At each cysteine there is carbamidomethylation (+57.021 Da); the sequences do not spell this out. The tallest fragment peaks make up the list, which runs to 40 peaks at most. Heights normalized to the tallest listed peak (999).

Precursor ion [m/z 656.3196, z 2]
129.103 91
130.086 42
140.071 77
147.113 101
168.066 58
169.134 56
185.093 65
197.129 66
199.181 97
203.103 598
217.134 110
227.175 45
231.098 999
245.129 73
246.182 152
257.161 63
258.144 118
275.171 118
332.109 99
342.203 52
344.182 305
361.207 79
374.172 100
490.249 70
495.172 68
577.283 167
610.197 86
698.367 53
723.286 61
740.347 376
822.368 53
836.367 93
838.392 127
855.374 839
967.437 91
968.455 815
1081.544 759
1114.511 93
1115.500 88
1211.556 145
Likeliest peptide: TELLDYSEDVK
Probability: 0.99
PTMs: none
Formula: C57H90N12O23
Share of listed intensity explained: 76%
Bond coverage: 9 of 10
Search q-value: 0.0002
Source protein: Mitochondrial proton/calcium exchanger protein (LOC113505418, A0A7E5WUE1)
Measured neutral mass: 1310.625 Da
Annotated peaks:
  231.098 b2
  855.374 y7
  968.455 y8
  1081.544 y9
  203.103 a2
  740.347 y6
  344.182 b3
  577.283 y5
  246.182 y2
  147.113 y1
  332.109 int SED
  199.181 int LL-CO
  129.103 y1-H2O
  361.207 y3
  490.249 y4
  495.172 int DYSE
  342.203 int LLD
  227.175 int LL
  130.086 y1-NH3

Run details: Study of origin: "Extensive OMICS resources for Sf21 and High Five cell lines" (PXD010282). Species listed for the study: Spodoptera frugiperda and Trichoplusia ni. Digested with trypsin. The software merged each recognised isotope cluster into one peak at charge 1.